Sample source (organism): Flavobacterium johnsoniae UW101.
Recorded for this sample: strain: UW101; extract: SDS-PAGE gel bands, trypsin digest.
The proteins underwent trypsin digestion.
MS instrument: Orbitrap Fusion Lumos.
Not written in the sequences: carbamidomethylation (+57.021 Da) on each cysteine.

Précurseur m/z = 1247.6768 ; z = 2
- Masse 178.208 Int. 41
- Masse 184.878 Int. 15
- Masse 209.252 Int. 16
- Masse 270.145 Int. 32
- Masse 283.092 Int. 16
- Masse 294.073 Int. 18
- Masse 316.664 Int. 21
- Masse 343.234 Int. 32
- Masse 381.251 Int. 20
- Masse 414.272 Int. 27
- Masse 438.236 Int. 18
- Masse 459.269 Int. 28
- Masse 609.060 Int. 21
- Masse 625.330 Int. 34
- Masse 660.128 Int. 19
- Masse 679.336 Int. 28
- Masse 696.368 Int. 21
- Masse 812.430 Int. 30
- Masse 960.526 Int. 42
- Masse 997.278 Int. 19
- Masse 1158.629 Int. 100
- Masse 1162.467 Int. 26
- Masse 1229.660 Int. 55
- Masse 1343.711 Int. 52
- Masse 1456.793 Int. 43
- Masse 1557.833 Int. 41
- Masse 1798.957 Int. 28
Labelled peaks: 459.27 -> y4, 960.53 -> y8, 1158.63 -> y10 +PT, 1229.66 -> y11 +A, 1343.71 -> y12 +N, 1456.79 -> y13 +L, 1557.83 -> y14 +T, 270.15 -> b2 +[+42.0106]-QV, 625.33 -> b6, 696.37 -> b7 +A, 679.34 -> b7-NH3
Proposed peptides:
1. [+42.0106]-QVVANAALQTLNAPTPQYIGNIR, long shot
Observed mass: 2493.339 Da